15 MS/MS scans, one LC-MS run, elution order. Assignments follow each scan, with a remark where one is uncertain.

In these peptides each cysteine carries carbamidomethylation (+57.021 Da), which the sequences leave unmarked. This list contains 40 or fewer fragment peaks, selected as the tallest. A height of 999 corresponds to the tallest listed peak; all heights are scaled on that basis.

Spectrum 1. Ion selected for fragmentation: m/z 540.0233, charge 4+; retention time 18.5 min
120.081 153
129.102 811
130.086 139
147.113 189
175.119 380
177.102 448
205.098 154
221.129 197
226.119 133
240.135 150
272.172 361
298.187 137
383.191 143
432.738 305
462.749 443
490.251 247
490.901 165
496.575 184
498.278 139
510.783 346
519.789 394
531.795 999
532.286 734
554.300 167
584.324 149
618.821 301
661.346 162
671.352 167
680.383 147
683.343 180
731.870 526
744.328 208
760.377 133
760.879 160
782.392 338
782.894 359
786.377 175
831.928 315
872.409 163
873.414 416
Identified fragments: {"y1 +R": 175.119, "y7(2+)": 490.251, "y8(2+) +K": 554.300, "y9(2+) +E": 618.821, "y10(2+) +E": 683.343, "y11(2+) +P": 731.870, "y12(2+) +T": 782.392, "y13(2+) +V": 831.928, "b3-H2O": 226.119, "y12(2+) iso1": 782.894}
Best candidate: AATNHVTPEEKEQVYRER
Estimated probability: 0.90

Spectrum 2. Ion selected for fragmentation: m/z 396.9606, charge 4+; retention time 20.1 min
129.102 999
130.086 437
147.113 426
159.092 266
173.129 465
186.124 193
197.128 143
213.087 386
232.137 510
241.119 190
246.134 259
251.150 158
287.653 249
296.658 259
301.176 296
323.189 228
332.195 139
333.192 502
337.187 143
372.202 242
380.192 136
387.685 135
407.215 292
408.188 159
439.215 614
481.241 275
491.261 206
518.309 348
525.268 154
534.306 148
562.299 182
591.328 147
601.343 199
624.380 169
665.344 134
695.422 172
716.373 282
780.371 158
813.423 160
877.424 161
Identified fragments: {"y1 +K": 147.113, "y2 +W": 333.192, "y4 +GK": 518.309, "y5 +M(ox)": 665.344, "y6 +D": 780.371, "y7 +P": 877.424, "y7(2+)": 439.215, "y1-H2O": 129.102, "y1-NH3": 130.086, "y5-CH4SO": 601.343, "y6-CH4SO": 716.373, "y7-CH4SO": 813.423, "y7-CH4SO(2+)": 407.215, "b2-NH3": 241.119, "b4-NH3": 491.261, "b4-NH3(2+)": 246.134, "b5-H2O": 591.328, "b5-NH3(2+)": 296.658, "int(GKW)": 372.202, "int(EIH)": 380.192, "int(EIHT)": 481.241, "W immonium": 159.092}
Best candidate: KEIHTVPDM(ox)GKWK
Estimated probability: 0.99

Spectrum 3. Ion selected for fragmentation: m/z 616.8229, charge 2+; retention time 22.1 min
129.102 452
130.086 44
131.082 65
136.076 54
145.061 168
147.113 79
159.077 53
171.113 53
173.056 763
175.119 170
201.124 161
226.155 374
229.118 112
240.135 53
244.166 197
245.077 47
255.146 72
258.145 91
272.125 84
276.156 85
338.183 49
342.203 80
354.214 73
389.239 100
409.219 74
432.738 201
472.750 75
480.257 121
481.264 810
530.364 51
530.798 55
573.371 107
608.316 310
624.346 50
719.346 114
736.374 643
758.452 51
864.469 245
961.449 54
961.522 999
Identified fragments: {"y1 +R": 175.119, "y2 +Y": 338.183, "y3 +A": 409.219, "y4 +A": 480.257, "y5 +Q": 608.316, "y6 +Q": 736.374, "y7 +K": 864.469, "y7(2+)": 432.738, "y8 +P": 961.522, "y8(2+)": 481.264, "y9(2+) +V": 530.798, "b1 +(carb)-E": 173.056, "b2 +V": 272.125, "y6-NH3": 719.346, "y8-NH3(2+)": 472.750, "a1": 145.061, "int(PK)": 226.155, "int(PKQ)": 354.214, "int(PKQQAA)": 624.346, "Y immonium": 136.076}
Best candidate: (carb)-EVPKQQAAYR
Estimated probability: 0.99

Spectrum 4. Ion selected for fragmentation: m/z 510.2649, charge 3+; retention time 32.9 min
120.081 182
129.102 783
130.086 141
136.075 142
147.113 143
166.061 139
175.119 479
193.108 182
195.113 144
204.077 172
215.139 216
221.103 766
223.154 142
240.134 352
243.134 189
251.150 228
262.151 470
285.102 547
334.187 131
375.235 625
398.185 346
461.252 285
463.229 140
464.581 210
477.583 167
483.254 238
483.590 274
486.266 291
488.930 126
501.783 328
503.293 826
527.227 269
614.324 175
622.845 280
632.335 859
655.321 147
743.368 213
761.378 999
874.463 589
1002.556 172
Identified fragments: {"y1 +R": 175.119, "y2 +S": 262.151, "y3 +L": 375.235, "y4 +Q": 503.293, "y5 +E": 632.335, "y6 +E": 761.378, "y7 +L": 874.463, "y8 +K": 1002.556, "y8(2+)": 501.783, "y10(2+) +LE": 622.845, "y11(3+) +H": 461.252, "b2 +M(ox)H": 285.102, "b3 +L": 398.185, "b4 +E": 527.227, "b5 +K": 655.321, "y4-NH3": 486.266, "y5-H2O": 614.324, "y6-H2O": 743.368, "b2-CH4SO": 221.103, "b3-CH4SO": 334.187, "b4-CH4SO": 463.229, "prec-CH4SO(3+)": 488.930, "int(LE-CO)": 215.139, "int(HL-CO)": 223.154, "int(LE)": 243.134, "int(HL)": 251.150}
Best candidate: M(ox)HLEKLEEQLSR
Estimated probability: 0.99

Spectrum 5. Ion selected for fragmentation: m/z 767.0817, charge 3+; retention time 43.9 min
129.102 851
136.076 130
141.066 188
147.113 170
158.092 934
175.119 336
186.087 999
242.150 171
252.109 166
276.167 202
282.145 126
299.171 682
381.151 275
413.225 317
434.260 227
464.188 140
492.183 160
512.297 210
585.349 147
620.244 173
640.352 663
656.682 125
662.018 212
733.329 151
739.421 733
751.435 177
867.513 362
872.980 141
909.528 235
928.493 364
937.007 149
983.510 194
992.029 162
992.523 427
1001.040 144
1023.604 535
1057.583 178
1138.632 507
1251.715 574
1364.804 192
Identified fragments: {"y1 +R": 175.119, "y2 +T": 276.167, "y3 +H": 413.225, "y4 +V": 512.297, "y5 +Q": 640.352, "y6 +V": 739.421, "y7 +K": 867.513, "y7(2+)": 434.260, "y9 +GV": 1023.604, "y10 +D": 1138.632, "y11 +I": 1251.715, "y12 +I": 1364.804, "y13(2+) +H": 751.435, "y15(2+) +EN": 872.980, "y16(2+) +Q": 937.007, "y17(2+) +Q": 1001.040, "y18(2+) +L": 1057.583, "b2 +NA": 186.087, "b3 +L": 299.171, "y16-NH3(2+)": 928.493, "y17-H2O(2+)": 992.029, "y17-NH3(2+)": 992.523, "b3-NH3": 282.145, "a2": 158.092, "int(LQ)": 242.150, "int(NH)": 252.109, "int(ENH)": 381.151}
Best candidate: NALQQENHIIDGVKVQVHTR
Estimated probability: 0.99

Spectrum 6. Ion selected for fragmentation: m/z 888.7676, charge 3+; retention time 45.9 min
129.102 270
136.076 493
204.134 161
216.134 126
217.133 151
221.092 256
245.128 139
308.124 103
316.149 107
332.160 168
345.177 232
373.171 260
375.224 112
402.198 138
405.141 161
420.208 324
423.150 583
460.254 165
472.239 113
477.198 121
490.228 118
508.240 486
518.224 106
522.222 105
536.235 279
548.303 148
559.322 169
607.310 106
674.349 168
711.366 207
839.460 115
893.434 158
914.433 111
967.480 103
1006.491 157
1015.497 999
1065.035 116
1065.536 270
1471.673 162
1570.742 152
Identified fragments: {"y2 +GK": 204.134, "y4 +SE": 420.208, "y5 +K": 548.303, "y6 +Y": 711.366, "y7 +K": 839.460, "y12": 1471.673, "y13 +V": 1570.742, "y15(2+) +SK": 893.434, "y17(2+) +PF": 1015.497, "y18(2+) +V": 1065.035, "b2 +YG": 221.092, "b3 +S": 308.124, "b4 +D": 423.150, "b5 +I": 536.235, "y1-H2O": 129.102, "y3-NH3": 316.149, "y4-H2O": 402.198, "y17-H2O(2+)": 1006.491, "b4-H2O": 405.141, "b5-H2O": 518.224, "a5": 508.240, "int(SK)": 216.134, "int(PF-CO)": 217.133, "int(PF)": 245.128, "int(PFS)": 332.160, "int(KSE)": 345.177, "int(GSDI)": 373.171, "int(PFSK)": 460.254, "int(KVDE)": 472.239, "int(PFSKV)": 559.322, "int(PFSKVD)": 674.349, "Y immonium": 136.076, "y18(2+) iso1": 1065.536}
Best candidate: YGSDIVPFSKVDEEQMKYKSEGK
Estimated probability: 0.99

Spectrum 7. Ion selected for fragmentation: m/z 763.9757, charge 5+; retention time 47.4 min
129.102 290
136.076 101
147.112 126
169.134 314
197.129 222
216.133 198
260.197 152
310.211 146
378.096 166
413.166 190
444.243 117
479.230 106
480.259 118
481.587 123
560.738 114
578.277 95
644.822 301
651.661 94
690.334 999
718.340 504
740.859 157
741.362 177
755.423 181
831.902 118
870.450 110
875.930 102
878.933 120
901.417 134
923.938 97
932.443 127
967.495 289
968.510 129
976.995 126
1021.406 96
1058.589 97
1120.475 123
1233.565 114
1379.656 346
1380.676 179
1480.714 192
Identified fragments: {"y1 +K": 147.112, "y2 +I": 260.197, "y6": 755.423, "y7 +D": 870.450, "y8 +P": 967.495, "y12": 1379.656, "y12(2+)": 690.334, "y13 +T": 1480.714, "y13(2+)": 740.859, "y15(2+) +LY": 878.933, "y17(2+) +PV": 976.995, "y17(3+)": 651.661, "b2 +SK": 216.133, "b4 +EV": 444.243, "b9(2+)": 480.259, "b10 +V": 1058.589, "b12(2+) +DD": 644.822, "b13(2+) +M(ox)": 718.340, "b13(3+)": 479.230, "b15(2+) +VQ": 831.902, "b17(2+) +SN": 932.443, "y1-H2O": 129.102, "b17-NH3(2+)": 923.938, "int(PV-CO)": 169.134, "int(PV)": 197.129, "int(PVL)": 310.211, "int(DDM(ox))": 378.096, "int(PGEE)": 413.166, "Y immonium": 136.076, "y13(2+) iso1": 741.362}
Best candidate: SKEVSKSNVVDDM(ox)VQSNPVLYTPGEEPDHCVVIK
Estimated probability: 0.90

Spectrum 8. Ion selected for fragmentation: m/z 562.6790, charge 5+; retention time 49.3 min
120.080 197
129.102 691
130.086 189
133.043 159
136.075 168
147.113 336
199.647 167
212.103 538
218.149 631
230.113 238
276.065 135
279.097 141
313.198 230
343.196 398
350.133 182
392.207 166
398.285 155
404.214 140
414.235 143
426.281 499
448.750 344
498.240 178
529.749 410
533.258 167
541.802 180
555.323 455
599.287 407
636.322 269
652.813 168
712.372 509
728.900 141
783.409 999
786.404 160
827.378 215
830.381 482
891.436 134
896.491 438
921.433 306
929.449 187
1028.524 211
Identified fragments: {"y1 +K": 147.113, "y2 +A": 218.149, "y4 +AD": 404.214, "y5 +E": 533.258, "y8 +MEK": 921.433, "y9(2+) +H": 529.749, "y11(2+) +FV": 652.813, "y14(2+) +DYA": 827.378, "y15(2+) +K": 891.436, "b3 +GRV": 313.198, "b4 +I": 426.281, "b5 +E": 555.323, "b7 +CD": 830.381, "b8 +V": 929.449, "b9 +V": 1028.524, "b11(2+) +KD": 636.322, "y1-H2O": 129.102, "y1-NH3": 130.086, "a4": 398.285, "int(CD)": 276.065, "int(DY)": 279.097, "int(VKD)": 343.196, "int(DYA)": 350.133, "F immonium": 120.080, "C(cam) immonium": 133.043, "Y immonium": 136.075}
Best candidate: GRVIECDVVKDYAFVHMEKEADAK
Estimated probability: 0.99

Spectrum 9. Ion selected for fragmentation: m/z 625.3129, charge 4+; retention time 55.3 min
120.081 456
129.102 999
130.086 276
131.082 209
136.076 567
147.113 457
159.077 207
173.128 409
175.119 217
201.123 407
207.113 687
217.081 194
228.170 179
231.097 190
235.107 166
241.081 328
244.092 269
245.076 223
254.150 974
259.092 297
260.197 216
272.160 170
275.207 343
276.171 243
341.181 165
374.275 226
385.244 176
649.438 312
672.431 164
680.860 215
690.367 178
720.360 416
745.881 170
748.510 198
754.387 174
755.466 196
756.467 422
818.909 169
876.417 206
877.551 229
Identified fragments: {"y1 +K": 147.113, "y2 +K": 275.207, "y3 +V": 374.275, "y5 +FK": 649.438, "y6 +V": 748.510, "y7 +E": 877.551, "y12(2+)": 754.387, "y13(2+) +E": 818.909, "y14(2+) +D": 876.417, "b2 +AS": 159.077, "b3 +L": 272.160, "b4 +L": 385.244, "y1-H2O": 129.102, "y1-NH3": 130.086, "y11-H2O(2+)": 680.860, "b3-H2O": 254.150, "a2": 131.082, "int(SL-CO)": 173.128, "int(SL)": 201.123, "int(SF-CO)": 207.113, "int(DE-CO)": 217.081, "int(KV)": 228.170, "int(EE-CO)": 231.097, "int(SF)": 235.107, "int(EE-H2O)": 241.081, "int(QD)": 244.092, "int(DE)": 245.076, "int(EE)": 259.092, "int(FK)": 276.171, "F immonium": 120.081}
Best candidate: ASLLSFQDEEEENEEVFKVKK
Estimated probability: 0.99

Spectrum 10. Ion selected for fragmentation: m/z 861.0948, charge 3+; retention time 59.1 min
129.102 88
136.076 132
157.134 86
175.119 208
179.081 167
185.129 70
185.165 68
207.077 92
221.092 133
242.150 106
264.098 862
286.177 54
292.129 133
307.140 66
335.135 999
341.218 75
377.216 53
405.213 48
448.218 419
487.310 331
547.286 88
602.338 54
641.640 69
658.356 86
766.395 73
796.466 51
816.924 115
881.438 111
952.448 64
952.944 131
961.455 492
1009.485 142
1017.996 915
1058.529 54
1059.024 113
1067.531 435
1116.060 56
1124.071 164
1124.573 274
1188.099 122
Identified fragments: {"y1 +R": 175.119, "y4 +VGR": 487.310, "y5 +D": 602.338, "y11(2+)": 658.356, "y13(2+) +SE": 766.395, "y14(2+) +T": 816.924, "y15(2+) +E": 881.438, "y16(2+) +C": 961.455, "y17(2+) +I": 1017.996, "y18(2+) +V": 1067.531, "y19(2+) +L": 1124.071, "y21(2+) +GA": 1188.099, "b1 +(carb)-Y": 207.077, "b2 +G": 264.098, "b3 +A": 335.135, "b4 +L": 448.218, "b5 +V": 547.286, "y16-H2O(2+)": 952.448, "y16-NH3(2+)": 952.944, "y17-NH3(2+)": 1009.485, "y18-H2O(2+)": 1058.529, "y18-NH3(2+)": 1059.024, "a1": 179.081, "a3": 307.140, "int(AL-CO)": 157.134, "int(AL)": 185.129, "int(GAL)": 242.150, "int(GALV)": 341.218, "Y immonium": 136.076, "y19(2+) iso1": 1124.573}
Best candidate: (carb)-YGALVICETSEQKTNLEDVGRR
Estimated probability: 0.99

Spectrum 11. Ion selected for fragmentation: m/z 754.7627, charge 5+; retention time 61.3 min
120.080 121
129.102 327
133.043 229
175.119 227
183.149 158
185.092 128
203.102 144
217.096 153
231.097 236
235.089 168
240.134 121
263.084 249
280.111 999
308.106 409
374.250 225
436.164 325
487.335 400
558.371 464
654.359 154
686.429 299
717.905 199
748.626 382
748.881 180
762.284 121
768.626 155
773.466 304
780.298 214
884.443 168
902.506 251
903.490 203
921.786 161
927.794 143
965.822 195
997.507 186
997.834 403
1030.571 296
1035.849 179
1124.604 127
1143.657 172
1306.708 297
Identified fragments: {"y1 +R": 175.119, "y3 +AK": 374.250, "y4 +L": 487.335, "y5 +A": 558.371, "y6 +Q": 686.429, "y7 +S": 773.466, "y8 +E": 902.506, "y9 +Q": 1030.571, "y10 +I": 1143.657, "y11 +Y": 1306.708, "y12(2+) +K": 717.905, "y19(2+)": 1124.604, "y22(3+) +CQD": 884.443, "y25(3+) +PLE": 997.507, "b2 +CF": 308.106, "b3 +Q": 436.164, "b6 +TEN": 780.298, "b6-H2O": 762.284, "a1": 133.043, "a2": 280.111, "int(TE-CO)": 203.102, "int(TE)": 231.097, "F immonium": 120.080, "y25(3+) iso1": 997.834}
Best candidate: CFQTENPLECQDKGEEELQKYIQESQALAKR
Estimated probability: 0.99

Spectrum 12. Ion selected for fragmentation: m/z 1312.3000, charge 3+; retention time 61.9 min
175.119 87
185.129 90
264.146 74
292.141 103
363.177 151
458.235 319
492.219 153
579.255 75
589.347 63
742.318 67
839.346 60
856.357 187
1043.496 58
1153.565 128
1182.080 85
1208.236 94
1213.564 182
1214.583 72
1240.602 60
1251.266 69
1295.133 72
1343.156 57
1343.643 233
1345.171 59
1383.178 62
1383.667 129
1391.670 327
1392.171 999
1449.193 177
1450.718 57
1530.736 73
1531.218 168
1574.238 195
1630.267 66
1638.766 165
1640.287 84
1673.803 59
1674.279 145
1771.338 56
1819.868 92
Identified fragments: {"y1 +R": 175.119, "y4 +PGE": 458.235, "y17(2+)": 1043.496, "y22(2+)": 1343.156, "y23(2+) +P": 1391.670, "b2 +LA": 185.129, "b6": 589.347, "b11": 1153.565, "b24-NH3(2+)": 1345.171, "int(PGH)": 292.141, "int(PGHA)": 363.177, "int(PGHAE)": 492.219, "int(PGHAES)": 579.255, "y23(2+) iso1": 1392.171}
Best candidate: LALPGHAESYNPPPEYLLSEEERLAWEQQEPGER
Estimated probability: 0.60

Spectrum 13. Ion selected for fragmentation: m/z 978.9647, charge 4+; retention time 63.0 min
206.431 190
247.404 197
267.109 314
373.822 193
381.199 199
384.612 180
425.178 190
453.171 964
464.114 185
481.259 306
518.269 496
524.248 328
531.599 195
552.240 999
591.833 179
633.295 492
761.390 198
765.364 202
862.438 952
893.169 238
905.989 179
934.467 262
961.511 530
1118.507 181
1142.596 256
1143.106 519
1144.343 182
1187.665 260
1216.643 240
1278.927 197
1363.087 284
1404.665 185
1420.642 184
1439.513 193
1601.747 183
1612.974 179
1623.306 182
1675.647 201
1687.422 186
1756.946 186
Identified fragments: {"y4": 518.269, "y5 +D": 633.295, "y6 +K": 761.390, "y6(2+)": 381.199, "y7 +T": 862.438, "y8 +V": 961.511, "y8(2+)": 481.259, "y10 +IL": 1187.665, "y19(2+)": 1142.596, "b4": 453.171, "b5 +V": 552.240, "b24(2+)": 1363.087, "a4": 425.178, "a5": 524.248, "int(EH)": 267.109, "y19(2+) iso1": 1143.106}
Best candidate: ADEHVIDQGDDGDNFYVIERGTYDILVTKDNQTR selected as M+1
Estimated probability: 0.90

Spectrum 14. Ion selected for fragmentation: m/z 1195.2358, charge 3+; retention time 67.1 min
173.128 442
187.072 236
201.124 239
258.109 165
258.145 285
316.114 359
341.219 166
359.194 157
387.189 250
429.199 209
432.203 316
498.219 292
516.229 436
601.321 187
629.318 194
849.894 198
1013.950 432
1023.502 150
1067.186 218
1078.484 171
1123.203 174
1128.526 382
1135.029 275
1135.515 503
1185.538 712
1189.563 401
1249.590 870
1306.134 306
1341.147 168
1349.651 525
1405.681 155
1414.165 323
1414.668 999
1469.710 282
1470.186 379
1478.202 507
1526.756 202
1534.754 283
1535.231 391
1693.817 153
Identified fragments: {"y3 +CPR": 432.203, "y16(2+)": 1013.950, "y17(2+) +E": 1078.484, "y18(2+) +L": 1135.029, "y19(2+) +T": 1185.538, "y20(2+) +K": 1249.590, "y21(2+) +L": 1306.134, "y22(2+) +S": 1349.651, "y23(2+) +E": 1414.165, "y24(2+) +Q": 1478.202, "y25(2+) +I": 1534.754, "b2 +SL": 201.124, "b3 +G": 258.145, "b4 +E": 387.189, "b5 +E": 516.229, "b6 +I": 629.318, "y22-NH3(2+)": 1341.147, "b5-H2O": 498.219, "a2": 173.128, "a4": 359.194, "a6": 601.321, "prec-NH3(3+)": 1189.563, "int(GE)": 187.072, "int(QE)": 258.109, "int(GEE)": 316.114, "int(LGEE)": 429.199, "y23(2+) iso1": 1414.668}
Best candidate: SLGEEIQESLKTLENQSHETLERENQECPR
Estimated probability: 0.90

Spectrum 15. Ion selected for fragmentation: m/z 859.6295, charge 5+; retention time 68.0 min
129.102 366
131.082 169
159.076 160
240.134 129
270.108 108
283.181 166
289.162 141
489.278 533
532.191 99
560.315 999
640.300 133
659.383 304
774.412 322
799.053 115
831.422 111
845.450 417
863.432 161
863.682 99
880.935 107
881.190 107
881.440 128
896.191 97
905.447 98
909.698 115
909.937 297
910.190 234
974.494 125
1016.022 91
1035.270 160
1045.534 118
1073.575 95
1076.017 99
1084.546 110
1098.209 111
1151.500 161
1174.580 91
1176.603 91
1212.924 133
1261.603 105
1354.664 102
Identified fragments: {"y2 +NR": 289.162, "y4 +SL": 489.278, "y5 +A": 560.315, "y6 +V": 659.383, "y7 +D": 774.412, "y8 +A": 845.450, "y9 +E": 974.494, "y10 +A": 1045.534, "y12 +TD": 1261.603, "y19(2+)": 1016.022, "b2 +GT": 159.076, "b5 +EDE": 532.191, "b19(2+)": 1076.017, "b3-H2O": 270.108, "a2": 131.082}
Best candidate: GTEDELDKYSEALKDAQEKLELAEKKATDAEADVASLNR
Estimated probability: 0.90

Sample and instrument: organism=Homo sapiens. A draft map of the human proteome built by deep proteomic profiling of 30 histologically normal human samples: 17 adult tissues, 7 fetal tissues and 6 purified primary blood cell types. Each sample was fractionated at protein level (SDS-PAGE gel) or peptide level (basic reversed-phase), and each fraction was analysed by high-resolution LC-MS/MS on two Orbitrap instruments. Recorded for this sample: clinical group: histologically normal; time: fetal; material: ovary; extract: basic reversed-phase peptide fractionation; method: basic reversed-phase fractionation, LTQ Orbitrap Elite; fraction: 09. Enzyme: trypsin. Fragmentation was done with HCD.